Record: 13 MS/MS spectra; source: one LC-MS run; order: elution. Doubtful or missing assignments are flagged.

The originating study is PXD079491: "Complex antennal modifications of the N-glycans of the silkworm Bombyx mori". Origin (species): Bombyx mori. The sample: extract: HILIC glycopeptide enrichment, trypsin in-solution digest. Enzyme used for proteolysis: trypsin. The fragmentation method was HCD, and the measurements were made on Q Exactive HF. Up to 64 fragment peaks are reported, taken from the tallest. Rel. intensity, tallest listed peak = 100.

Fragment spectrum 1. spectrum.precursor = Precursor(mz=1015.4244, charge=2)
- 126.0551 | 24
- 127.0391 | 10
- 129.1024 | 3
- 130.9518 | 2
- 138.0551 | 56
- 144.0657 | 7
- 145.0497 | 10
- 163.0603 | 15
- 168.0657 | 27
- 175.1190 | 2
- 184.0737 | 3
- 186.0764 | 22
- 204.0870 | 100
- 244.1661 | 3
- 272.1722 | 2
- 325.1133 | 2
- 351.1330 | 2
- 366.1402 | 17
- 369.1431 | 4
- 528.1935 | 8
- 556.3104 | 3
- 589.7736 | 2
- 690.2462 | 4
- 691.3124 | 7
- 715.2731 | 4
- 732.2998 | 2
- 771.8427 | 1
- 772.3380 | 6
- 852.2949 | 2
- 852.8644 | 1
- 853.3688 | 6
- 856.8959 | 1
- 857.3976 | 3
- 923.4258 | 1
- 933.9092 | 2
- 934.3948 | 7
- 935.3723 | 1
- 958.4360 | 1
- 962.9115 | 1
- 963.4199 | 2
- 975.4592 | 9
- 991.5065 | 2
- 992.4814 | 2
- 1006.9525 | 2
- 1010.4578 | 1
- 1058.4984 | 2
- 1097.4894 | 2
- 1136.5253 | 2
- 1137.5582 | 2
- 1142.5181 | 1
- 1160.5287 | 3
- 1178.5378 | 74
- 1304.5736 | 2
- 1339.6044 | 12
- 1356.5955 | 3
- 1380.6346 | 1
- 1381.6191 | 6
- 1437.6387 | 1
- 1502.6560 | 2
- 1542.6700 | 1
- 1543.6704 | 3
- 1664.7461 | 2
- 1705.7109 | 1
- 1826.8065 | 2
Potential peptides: no reliable match

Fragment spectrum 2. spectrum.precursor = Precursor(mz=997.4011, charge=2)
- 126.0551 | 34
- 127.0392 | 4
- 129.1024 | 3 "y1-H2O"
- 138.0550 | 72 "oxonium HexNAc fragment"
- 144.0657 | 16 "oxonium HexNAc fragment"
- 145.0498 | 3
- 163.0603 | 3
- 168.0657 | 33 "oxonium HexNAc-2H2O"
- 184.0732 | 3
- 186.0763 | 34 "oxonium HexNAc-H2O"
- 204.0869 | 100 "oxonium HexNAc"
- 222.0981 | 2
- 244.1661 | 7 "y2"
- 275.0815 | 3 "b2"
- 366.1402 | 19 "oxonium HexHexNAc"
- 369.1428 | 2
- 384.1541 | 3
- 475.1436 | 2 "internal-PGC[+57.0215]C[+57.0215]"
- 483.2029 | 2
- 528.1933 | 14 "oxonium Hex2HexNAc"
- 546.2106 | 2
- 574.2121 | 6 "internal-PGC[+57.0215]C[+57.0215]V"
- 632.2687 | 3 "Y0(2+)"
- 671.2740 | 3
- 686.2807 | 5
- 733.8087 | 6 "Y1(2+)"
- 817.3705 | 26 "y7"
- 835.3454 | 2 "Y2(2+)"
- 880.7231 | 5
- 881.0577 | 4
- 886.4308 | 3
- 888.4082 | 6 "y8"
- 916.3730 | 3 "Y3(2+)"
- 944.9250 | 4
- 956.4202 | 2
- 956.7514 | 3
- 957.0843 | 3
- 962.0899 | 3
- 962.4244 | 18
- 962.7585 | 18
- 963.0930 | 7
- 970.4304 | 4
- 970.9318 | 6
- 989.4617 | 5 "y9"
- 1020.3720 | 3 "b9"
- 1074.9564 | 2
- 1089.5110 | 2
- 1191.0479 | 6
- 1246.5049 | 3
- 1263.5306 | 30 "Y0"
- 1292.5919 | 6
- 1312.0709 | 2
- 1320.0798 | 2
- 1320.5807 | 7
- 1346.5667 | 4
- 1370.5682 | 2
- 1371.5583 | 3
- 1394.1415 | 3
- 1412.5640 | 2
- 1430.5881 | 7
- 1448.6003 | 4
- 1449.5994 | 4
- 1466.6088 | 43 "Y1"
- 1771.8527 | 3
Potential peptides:
1) N[+730.2644]C[+57.0215]TAPGC[+57.0215]C[+57.0215]VPK | 90%

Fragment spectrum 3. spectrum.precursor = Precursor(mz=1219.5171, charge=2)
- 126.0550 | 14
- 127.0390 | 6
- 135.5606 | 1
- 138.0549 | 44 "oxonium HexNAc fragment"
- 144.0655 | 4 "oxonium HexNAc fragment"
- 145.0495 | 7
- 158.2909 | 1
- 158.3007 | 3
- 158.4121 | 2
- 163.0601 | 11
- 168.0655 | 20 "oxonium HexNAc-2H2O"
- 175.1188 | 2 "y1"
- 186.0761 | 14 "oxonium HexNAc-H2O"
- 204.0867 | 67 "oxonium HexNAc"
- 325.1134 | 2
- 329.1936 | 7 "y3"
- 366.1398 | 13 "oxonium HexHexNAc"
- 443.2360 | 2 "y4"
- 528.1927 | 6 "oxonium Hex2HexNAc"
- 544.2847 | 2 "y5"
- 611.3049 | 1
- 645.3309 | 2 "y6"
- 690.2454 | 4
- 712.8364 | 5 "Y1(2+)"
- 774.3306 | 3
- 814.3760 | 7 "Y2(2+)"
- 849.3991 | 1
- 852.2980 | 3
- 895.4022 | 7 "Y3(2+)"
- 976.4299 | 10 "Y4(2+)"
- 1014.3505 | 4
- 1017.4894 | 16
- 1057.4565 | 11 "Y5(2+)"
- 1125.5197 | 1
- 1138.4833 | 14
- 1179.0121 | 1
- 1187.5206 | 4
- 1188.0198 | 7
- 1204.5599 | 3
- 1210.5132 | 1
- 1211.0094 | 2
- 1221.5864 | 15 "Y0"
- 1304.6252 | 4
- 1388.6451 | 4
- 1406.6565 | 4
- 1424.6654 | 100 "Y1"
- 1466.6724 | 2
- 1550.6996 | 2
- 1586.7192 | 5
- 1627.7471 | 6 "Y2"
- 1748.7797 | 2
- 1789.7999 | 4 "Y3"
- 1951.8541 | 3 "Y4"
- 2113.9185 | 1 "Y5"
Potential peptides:
1) LGEYNTTNPGR plus an N-glycan near 1216 Da; its composition is open | 90%

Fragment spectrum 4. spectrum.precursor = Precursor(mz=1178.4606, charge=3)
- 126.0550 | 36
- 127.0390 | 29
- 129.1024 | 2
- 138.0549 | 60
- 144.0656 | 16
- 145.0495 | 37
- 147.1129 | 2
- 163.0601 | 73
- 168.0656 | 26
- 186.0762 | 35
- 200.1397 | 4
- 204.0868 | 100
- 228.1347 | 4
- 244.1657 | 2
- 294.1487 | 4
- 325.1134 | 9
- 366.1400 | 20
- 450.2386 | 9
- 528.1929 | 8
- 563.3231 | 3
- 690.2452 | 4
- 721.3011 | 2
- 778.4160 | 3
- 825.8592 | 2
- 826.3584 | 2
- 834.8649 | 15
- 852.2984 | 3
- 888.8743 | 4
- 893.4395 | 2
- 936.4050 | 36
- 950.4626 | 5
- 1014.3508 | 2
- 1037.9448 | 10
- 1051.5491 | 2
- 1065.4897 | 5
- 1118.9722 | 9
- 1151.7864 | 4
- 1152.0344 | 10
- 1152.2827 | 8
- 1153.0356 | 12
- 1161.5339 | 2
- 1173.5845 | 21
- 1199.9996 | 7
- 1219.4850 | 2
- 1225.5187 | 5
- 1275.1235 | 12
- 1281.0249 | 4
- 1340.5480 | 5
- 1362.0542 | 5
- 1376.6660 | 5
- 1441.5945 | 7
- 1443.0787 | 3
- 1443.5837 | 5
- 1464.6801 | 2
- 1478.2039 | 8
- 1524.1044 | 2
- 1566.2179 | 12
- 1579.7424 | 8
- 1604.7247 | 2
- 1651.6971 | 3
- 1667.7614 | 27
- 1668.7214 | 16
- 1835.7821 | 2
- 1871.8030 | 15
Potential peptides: none found

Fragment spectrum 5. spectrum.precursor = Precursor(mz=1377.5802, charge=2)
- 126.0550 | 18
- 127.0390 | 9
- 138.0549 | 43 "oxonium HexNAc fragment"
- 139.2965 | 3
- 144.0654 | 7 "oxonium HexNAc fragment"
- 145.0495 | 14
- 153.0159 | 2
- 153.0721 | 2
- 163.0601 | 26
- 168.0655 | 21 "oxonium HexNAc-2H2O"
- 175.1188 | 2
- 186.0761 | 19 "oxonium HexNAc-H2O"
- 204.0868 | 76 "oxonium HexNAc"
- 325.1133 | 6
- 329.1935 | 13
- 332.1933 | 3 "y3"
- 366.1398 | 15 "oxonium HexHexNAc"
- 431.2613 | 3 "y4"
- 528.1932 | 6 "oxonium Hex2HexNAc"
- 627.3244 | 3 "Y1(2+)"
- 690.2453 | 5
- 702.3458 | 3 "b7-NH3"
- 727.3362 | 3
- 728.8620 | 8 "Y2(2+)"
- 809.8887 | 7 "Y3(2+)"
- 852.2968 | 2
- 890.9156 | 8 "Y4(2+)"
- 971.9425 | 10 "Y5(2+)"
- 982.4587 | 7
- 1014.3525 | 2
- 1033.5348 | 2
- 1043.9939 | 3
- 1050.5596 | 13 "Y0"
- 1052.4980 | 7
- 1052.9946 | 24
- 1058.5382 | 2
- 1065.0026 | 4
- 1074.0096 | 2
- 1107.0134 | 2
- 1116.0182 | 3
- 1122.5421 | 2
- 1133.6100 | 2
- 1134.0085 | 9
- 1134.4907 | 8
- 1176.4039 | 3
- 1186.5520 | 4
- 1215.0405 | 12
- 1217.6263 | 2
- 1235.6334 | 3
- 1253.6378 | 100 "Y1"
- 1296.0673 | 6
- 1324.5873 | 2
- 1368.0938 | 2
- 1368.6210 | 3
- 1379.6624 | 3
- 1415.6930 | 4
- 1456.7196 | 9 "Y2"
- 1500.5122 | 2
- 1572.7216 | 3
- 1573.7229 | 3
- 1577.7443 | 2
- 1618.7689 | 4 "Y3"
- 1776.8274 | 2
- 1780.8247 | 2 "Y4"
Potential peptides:
1) AFN[+1702.5813]SSLVANK with an M+1 precursor | 90%

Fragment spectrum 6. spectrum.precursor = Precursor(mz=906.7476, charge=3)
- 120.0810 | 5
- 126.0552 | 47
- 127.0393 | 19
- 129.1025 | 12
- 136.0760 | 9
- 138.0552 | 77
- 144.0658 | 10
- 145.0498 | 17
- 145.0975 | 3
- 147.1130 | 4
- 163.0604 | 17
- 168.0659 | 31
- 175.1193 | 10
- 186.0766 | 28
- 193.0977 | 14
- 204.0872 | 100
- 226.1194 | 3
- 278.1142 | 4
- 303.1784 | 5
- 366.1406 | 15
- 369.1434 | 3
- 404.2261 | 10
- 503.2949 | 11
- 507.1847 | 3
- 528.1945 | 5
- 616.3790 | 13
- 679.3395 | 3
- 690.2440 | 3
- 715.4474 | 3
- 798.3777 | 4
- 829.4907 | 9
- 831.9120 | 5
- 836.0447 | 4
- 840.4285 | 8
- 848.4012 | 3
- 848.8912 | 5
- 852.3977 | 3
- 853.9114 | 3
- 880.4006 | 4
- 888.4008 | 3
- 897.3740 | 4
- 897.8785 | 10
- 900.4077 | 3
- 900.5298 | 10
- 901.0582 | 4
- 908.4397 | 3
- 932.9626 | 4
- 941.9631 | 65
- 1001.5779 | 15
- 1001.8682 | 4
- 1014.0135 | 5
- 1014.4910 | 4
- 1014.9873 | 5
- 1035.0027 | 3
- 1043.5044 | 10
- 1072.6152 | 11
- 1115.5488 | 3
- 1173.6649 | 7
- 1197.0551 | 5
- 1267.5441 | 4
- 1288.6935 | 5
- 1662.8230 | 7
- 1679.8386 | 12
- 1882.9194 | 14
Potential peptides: unassigned

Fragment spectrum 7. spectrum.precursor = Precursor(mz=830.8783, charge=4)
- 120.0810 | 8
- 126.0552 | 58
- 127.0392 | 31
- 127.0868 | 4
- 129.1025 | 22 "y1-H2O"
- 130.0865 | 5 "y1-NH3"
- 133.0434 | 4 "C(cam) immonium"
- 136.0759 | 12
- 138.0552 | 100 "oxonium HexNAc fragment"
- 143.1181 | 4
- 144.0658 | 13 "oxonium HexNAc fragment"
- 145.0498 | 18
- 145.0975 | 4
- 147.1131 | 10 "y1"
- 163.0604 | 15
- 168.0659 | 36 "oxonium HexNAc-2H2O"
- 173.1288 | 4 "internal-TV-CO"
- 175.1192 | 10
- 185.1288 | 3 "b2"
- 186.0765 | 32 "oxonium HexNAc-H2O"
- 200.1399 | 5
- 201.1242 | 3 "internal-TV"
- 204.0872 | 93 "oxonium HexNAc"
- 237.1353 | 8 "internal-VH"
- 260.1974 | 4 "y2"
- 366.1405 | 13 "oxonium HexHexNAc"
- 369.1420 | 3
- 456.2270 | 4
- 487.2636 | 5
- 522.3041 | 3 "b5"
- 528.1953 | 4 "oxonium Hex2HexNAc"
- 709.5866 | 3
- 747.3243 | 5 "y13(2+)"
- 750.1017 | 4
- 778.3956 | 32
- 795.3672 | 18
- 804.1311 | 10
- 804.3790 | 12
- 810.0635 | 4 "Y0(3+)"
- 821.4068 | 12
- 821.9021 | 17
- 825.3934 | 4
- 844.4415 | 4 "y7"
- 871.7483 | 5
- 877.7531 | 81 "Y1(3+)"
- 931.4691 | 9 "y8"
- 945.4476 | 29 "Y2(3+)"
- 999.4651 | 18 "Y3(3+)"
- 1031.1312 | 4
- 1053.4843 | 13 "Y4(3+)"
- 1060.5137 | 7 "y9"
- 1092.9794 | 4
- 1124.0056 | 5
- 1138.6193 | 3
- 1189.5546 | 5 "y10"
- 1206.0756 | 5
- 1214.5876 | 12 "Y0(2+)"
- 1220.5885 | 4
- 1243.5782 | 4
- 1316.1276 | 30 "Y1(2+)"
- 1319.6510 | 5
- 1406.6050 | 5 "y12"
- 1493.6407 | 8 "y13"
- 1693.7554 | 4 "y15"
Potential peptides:
1) LATVHN[+892.3172]VTVSGC[+57.0215]EESSSHC[+57.0215]ILK | 90%

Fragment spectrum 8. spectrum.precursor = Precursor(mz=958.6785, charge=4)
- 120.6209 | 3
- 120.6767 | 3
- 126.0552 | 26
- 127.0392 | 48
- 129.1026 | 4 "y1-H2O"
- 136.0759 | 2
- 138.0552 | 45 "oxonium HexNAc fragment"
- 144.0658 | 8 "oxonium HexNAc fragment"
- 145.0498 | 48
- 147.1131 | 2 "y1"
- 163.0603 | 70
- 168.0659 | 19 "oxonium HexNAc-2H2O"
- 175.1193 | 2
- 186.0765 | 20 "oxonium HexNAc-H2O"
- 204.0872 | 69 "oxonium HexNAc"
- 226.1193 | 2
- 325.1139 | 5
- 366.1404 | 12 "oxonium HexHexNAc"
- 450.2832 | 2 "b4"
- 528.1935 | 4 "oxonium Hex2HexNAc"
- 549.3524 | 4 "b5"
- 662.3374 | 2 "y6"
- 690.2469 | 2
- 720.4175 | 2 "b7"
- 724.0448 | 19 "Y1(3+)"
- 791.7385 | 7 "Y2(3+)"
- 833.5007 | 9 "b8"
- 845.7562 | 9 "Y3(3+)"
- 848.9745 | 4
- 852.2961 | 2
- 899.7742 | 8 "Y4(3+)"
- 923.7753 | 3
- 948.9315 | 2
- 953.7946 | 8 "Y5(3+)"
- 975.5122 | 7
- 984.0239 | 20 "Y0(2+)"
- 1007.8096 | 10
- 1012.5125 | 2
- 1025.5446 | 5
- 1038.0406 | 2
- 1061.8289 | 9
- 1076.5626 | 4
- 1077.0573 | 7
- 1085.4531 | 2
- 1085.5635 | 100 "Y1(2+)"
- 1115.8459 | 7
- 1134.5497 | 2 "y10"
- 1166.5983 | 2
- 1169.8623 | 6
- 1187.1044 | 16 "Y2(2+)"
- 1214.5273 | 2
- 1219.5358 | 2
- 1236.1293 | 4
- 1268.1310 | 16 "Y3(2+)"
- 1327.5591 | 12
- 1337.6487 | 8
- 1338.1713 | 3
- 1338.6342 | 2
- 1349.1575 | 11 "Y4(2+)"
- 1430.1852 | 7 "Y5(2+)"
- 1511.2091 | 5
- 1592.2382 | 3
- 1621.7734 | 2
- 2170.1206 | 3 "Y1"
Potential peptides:
1) KAIHVGNLPFNN[+1864.6342]GTEVEK | 90%

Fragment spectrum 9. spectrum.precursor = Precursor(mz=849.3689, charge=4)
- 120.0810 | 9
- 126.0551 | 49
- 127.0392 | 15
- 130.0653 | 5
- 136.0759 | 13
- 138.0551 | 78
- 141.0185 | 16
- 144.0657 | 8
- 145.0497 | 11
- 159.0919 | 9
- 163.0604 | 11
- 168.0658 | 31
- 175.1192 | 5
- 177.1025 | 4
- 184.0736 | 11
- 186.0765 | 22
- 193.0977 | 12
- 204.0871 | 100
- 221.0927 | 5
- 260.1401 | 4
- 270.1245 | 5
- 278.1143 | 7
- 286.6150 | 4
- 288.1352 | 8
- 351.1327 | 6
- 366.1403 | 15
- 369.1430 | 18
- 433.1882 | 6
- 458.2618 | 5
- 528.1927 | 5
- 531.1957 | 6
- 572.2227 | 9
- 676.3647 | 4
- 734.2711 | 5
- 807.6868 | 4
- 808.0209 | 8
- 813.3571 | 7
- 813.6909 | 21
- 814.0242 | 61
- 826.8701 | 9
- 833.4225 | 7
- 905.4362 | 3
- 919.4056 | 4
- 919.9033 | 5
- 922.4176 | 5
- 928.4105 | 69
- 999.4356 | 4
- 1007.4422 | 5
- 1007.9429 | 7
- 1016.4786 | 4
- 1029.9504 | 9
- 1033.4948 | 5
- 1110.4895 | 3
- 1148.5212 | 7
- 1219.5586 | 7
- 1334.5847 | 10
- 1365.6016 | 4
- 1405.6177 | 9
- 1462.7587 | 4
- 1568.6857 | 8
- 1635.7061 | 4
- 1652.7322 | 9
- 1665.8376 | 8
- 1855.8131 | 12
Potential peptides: unassigned

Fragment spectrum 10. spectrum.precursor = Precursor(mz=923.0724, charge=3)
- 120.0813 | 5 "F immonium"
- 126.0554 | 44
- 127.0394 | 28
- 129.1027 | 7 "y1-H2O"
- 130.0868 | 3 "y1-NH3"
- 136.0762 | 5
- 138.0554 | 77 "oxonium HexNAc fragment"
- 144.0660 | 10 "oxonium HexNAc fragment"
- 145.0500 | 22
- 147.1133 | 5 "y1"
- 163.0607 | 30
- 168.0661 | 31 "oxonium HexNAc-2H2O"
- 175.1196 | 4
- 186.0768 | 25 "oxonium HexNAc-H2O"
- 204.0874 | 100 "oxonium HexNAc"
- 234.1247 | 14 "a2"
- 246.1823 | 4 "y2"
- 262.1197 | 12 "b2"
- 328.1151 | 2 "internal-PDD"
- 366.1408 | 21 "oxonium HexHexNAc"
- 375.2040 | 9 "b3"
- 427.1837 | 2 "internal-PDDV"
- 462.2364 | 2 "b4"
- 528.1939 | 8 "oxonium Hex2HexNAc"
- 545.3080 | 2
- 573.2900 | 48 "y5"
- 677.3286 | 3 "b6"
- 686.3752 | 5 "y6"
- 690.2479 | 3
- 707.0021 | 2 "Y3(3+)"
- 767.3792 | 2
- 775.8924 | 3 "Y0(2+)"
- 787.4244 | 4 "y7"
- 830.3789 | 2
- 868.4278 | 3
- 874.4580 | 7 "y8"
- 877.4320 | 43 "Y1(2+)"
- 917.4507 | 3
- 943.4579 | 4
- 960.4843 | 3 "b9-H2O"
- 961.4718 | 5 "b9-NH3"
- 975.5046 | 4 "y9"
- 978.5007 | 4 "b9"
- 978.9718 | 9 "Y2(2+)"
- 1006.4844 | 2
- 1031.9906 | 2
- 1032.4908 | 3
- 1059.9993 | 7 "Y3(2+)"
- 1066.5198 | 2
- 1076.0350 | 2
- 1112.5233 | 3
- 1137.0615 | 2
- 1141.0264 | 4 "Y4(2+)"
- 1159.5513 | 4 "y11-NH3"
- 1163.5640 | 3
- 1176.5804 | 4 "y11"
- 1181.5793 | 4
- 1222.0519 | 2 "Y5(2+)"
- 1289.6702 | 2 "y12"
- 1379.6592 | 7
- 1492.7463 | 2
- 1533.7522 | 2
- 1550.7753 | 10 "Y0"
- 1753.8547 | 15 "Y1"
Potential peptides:
1) NFISN[+1216.4229]TSTIPDDVK | 90%

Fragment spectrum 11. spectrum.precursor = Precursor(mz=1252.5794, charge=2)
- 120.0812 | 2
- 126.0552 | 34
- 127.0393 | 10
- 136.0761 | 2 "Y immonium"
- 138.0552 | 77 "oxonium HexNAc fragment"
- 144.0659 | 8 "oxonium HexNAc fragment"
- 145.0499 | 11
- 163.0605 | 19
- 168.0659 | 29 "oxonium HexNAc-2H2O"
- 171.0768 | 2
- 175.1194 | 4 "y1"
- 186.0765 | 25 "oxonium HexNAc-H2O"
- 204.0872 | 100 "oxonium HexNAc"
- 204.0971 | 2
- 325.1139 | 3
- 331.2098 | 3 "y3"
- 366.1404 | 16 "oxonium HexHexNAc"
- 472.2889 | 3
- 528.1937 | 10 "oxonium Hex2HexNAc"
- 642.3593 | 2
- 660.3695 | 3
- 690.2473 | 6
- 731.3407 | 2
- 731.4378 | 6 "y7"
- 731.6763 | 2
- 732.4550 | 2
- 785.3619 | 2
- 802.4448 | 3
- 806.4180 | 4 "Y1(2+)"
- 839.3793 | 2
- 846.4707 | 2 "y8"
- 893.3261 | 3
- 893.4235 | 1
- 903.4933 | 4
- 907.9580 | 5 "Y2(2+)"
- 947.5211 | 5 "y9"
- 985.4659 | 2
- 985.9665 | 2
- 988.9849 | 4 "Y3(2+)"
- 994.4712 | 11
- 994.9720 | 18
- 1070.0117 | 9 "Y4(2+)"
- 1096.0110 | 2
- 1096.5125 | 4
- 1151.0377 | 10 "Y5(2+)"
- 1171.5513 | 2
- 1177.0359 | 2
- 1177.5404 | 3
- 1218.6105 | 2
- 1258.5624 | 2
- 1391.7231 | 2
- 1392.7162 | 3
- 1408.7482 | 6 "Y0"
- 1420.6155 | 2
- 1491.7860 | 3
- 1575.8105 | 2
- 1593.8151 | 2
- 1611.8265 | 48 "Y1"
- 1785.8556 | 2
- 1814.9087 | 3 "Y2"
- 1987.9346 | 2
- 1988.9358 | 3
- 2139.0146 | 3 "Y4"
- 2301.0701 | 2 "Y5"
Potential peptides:
1) YAN[+1095.3966]ITDSSIIGVR | 90%

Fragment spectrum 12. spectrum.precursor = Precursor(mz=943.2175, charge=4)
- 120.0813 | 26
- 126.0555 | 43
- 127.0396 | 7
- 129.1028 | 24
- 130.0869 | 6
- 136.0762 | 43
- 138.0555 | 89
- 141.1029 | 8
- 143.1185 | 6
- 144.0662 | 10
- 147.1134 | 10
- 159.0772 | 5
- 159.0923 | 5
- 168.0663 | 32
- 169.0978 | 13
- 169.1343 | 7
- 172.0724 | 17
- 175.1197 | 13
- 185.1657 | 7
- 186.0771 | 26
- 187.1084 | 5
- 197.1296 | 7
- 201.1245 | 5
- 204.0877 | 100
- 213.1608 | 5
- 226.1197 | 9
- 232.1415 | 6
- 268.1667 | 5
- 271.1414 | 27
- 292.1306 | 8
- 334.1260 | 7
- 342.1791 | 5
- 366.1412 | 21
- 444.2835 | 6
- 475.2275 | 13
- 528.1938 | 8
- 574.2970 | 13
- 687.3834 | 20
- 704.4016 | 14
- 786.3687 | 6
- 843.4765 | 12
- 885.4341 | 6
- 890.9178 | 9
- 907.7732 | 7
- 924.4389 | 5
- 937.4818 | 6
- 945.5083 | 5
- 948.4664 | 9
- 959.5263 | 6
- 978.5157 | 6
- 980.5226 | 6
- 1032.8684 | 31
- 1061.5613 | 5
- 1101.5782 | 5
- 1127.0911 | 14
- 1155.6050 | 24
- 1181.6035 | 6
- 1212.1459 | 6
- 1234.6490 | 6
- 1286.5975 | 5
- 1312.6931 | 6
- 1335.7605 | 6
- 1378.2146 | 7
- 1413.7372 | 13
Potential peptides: unknown

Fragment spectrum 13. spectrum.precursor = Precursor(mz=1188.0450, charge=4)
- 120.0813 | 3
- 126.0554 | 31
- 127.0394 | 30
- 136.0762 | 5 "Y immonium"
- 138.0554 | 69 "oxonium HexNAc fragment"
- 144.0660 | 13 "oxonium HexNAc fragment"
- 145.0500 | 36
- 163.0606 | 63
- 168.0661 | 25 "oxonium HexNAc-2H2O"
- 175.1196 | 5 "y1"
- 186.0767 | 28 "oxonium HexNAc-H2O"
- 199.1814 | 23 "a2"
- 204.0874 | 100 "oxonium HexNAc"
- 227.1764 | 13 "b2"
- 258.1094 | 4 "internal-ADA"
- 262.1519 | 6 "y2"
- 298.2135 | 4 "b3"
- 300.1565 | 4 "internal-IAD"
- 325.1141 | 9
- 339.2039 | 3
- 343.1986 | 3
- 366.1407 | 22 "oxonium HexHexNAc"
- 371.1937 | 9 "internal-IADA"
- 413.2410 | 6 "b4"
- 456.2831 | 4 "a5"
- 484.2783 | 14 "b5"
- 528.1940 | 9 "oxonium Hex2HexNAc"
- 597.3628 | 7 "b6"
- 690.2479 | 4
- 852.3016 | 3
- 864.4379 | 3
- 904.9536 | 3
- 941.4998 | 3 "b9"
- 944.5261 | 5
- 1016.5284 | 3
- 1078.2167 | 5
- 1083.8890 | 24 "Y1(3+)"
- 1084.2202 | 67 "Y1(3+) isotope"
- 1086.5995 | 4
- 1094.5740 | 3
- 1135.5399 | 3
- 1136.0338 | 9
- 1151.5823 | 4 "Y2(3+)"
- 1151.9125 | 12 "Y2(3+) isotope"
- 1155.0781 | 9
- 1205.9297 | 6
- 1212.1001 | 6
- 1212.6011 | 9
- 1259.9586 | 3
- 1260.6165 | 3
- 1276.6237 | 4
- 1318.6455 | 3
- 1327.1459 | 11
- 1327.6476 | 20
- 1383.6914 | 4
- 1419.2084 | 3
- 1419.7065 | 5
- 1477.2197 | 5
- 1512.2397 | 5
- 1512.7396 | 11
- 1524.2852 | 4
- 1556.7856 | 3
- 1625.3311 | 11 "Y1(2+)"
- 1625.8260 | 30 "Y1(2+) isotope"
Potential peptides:
1) LIADAITENPQNYHIYEGLSTLTN[+1702.5813]ISR | 90%